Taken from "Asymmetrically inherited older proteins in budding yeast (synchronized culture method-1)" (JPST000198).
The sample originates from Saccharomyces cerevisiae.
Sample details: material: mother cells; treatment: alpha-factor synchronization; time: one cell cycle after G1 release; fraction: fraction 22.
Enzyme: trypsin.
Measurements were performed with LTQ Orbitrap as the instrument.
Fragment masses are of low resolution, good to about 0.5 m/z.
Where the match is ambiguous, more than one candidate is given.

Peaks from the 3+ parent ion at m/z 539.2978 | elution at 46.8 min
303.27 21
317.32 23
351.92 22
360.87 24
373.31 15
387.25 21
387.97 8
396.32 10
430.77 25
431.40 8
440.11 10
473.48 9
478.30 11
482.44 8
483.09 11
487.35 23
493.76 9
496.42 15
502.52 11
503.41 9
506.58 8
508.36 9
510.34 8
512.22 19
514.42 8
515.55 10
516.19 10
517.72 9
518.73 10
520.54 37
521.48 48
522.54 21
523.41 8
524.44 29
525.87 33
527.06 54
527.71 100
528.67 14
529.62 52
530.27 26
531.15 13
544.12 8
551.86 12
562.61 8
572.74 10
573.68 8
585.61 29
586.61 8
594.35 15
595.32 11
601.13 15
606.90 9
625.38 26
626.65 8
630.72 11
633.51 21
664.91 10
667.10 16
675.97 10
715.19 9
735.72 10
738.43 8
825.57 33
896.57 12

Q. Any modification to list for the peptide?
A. No, none.

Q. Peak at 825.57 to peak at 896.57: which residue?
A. Difference 71.00, in line with alanine (A) (residue mass 71.04).

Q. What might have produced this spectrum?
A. IRPEHSASILTYTK
Chance of being right: 99%

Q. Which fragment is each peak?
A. 825.57 -> y7; 625.38 -> y5 or y11++; 317.32 -> b5++; 633.51 -> b5; 512.22 -> y4; 496.42 -> b4 or b9++; 896.57 -> y8; 478.30 -> b4-H2O; 396.32 -> b7++; 735.72 -> b13++; 738.43 -> y6; 544.12 -> b10-H2O++

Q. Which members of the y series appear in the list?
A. y4, y6, y7 and y8.